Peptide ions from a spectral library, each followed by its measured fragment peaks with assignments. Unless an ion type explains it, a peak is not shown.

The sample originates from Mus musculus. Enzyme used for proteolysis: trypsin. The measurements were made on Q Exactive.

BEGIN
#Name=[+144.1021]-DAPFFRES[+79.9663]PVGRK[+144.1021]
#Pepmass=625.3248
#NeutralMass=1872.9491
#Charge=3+
592.665,999 [precursor-H3PO4+++] 260.136,839 [b1] 700.459,653 [y5] 758.928,577 [y12-H3PO4++] 538.768,541 [b8-H3PO4++] 291.215,509 [y1] 350.732,382 [y5++] 145.109,377 [intact tag] 120.081,303 [imm F] 723.412,300 [y11-H3PO4++]
683.432,251 [y5-NH3] 331.174,230 [b2] 575.296,225 [b4] 112.087,218 [imm R-NH3] 769.483,186 [y6-H3PO4] 439.736,179 [b6++]
END
Estimated confidence: 99%

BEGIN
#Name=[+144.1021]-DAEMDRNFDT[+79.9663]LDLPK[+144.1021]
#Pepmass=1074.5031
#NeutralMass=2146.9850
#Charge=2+
388.268,999 [y2] 291.215,366 [y1] 501.352,225 [y3] 1549.669,153 [b12-H3PO4] 145.109,104 [intact tag] 460.217,88 [b3] 1238.524,79 [b9] 775.338,70 [b12-H3PO4++] 483.340,56 [y3-H2O] 1025.510,43 [y7]
260.136,43 [b1] 706.281,42 [b5] 370.257,39 [y2-H2O] 1321.557,33 [b10-H3PO4] 729.459,29 [y5] 895.951,26 [y14-H3PO4++] 862.389,17 [b6] 533.246,14 [internal DRNF] 591.256,13 [b4] 331.173,13 [b2]
1220.508,13 [b9-H2O] 661.283,13 [b10-H3PO4++]
END
Estimated confidence: 99%

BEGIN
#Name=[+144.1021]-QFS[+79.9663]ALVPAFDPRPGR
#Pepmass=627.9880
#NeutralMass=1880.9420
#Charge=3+
291.677,999 [y5++] 329.193,161 [y3] 560.295,134 [b4-H3PO4] 582.347,120 [y5] 673.378,105 [b5-H3PO4] 254.161,87 [internal PR] 565.320,68 [y5-NH3] 283.164,60 [y5-NH3++] 175.119,58 [y1] 273.167,57 [b1]
120.081,54 [imm F] 431.193,49 [internal PAFD] 145.109,48 [intact tag] 489.256,45 [b3-H3PO4] 772.447,37 [b6-H3PO4] 169.097,34 [internal PA] 112.087,30 [imm R-NH3] 420.236,26 [b2] 408.235,25 [internal PRPG] 1012.529,23 [y9]
245.172,22 [a1] 312.167,22 [y3-NH3] 243.151,19 [y4++] 311.183,11 [y3-H2O]
END
Estimated confidence: 99%